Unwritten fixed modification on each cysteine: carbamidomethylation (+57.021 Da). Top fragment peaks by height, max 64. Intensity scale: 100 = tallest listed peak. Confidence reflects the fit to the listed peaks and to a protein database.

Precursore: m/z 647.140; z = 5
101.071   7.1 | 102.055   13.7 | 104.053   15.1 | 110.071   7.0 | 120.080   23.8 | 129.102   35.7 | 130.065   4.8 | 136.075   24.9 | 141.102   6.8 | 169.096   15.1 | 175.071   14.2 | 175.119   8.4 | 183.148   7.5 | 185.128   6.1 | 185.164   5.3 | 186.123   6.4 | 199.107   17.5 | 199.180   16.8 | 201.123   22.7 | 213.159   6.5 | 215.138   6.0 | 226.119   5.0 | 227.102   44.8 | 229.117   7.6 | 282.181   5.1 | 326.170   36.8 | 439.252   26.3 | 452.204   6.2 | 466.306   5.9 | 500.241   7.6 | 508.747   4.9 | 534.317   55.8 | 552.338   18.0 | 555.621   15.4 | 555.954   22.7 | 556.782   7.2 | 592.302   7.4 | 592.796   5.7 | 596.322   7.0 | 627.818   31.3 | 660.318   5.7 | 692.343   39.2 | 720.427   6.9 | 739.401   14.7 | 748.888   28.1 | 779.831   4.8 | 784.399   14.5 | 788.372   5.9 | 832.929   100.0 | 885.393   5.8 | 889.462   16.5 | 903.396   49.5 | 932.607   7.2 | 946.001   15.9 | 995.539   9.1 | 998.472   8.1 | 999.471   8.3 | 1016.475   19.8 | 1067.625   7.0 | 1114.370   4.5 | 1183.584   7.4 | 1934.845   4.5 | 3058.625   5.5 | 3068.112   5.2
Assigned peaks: b15²⁺ = 832.929 | b8 = 903.396 | int. PE = 227.102 | y12²⁺ = 692.343 | int. DLP = 326.170 | y11²⁺ = 627.818 | y13²⁺ = 748.888 | int. LPEV = 439.252 | y15³⁺+i = 555.954 | int. DL-CO = 201.123 | b9 = 1016.475 | int. PEVLL = 552.338 | int. PE-CO = 199.107 | y16²⁺ = 889.462 | y17²⁺ = 946.001 | y15³⁺ = 555.621 | int. PA = 169.096 | y20³⁺ = 739.401 | b14²⁺ = 784.399 | a2 = 175.071 | E immonium = 102.055 | y18²⁺ = 995.539 | y1 = 175.119 | y8 = 999.471 | b9-H2O = 998.472 | int. DL = 229.117 | y8²⁺ = 500.241 | y10 = 1183.584 | y10²⁺ = 592.302 | y9²⁺ = 556.782 | Q immonium = 101.071 | H immonium = 110.071 | y5 = 596.322 | int. PA-CO = 141.102 | int. VL = 213.159 | b8²⁺ = 452.204 | int. AL = 185.128 | int. TI = 215.138 | b7 = 788.372 | b8-H2O = 885.393 | b6 = 660.318 | int. VL-CO = 185.164 | int. LPA = 282.181 | b9²⁺ = 508.747
Sequence: DSDKTIQDLPEVLLPALEAALCDKNAHVR (99%)
Mods: only the fixed ones; Elemental formula: C139H231N39O47S; Share of listed intensity explained: 74%

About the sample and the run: The material is from Homo sapiens. Experimental condition: material: ejaculated spermatozoa. The digesting enzyme was trypsin. Fragmentation technique: HCD.